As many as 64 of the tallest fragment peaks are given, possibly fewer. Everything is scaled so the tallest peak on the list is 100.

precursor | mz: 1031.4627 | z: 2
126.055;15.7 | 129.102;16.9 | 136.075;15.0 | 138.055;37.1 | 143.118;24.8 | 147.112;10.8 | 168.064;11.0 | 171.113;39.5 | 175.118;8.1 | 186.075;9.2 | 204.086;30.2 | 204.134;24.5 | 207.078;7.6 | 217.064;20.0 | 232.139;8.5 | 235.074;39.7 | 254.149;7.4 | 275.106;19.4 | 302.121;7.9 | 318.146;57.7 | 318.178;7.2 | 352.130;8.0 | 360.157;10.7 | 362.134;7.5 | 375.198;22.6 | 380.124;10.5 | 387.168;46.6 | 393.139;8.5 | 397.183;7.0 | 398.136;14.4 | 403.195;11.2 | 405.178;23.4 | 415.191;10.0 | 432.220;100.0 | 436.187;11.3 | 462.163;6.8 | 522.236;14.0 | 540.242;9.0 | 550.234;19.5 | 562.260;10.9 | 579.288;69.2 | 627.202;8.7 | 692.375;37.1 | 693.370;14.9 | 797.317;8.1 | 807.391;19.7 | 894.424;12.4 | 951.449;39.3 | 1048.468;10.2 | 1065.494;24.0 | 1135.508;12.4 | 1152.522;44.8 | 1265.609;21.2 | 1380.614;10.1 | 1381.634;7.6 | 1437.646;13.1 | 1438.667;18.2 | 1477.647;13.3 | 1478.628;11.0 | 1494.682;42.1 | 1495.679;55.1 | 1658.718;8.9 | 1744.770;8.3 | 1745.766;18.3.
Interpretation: AVM(ox)SYGGDLSNGSDLFGGNGK, 0.99
PTMs: oxidation on M3
Theoretical neutral mass: 2060.9109 Da
Error: -0.0 ppm
Cleavages seen: 19 of 20
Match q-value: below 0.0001
Protein match: Keratin, type I cytoskeletal 20 (Krt20, Q9D312)
Protein positions: 58-78
Organism: Mus musculus
Observed mass: 2060.911 Da
Interpreted peaks: y1-H2O = 129.102 | Y immonium = 136.075 | a2 = 143.118 | y1 = 147.112 | b2 = 171.113 | y2 = 204.134 | M(ox)S-CO internal = 207.078 | M(ox)S-H2O internal = 217.064 | M(ox)S internal = 235.074 | b3-CH4SO = 254.149 | b3 = 318.146 | y3 = 318.178 | y4 = 375.198 | M(ox)SY-H2O internal = 380.124 | b4-H2O = 387.168 | YGGD internal = 393.139 | M(ox)SY internal = 398.136 | b4 = 405.178 | y5-NH3 = 415.191 | y5 = 432.220 | b5-H2O = 550.234 | y6-NH3 = 562.260 | y6 = 579.288 | y7 = 692.375 | b8 = 797.317 | y8 = 807.391 | y9 = 894.424 | y10 = 951.449 | y11-NH3 = 1048.468 | y11 = 1065.494 | y12-NH3 = 1135.508 | y12 = 1152.522 | y13 = 1265.609 | y14 = 1380.614 | y15 = 1437.646 | y16-NH3 = 1477.647 | y16 = 1494.682 | y16 iso1 = 1495.679 | b18 = 1744.770

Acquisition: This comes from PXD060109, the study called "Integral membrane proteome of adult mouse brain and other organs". Taxonomy: Mus musculus. Sample details: genotype: wild type; material: intestine; extract: integral membrane fraction (carbonate-extracted); time: adult. The proteins underwent trypsin digestion.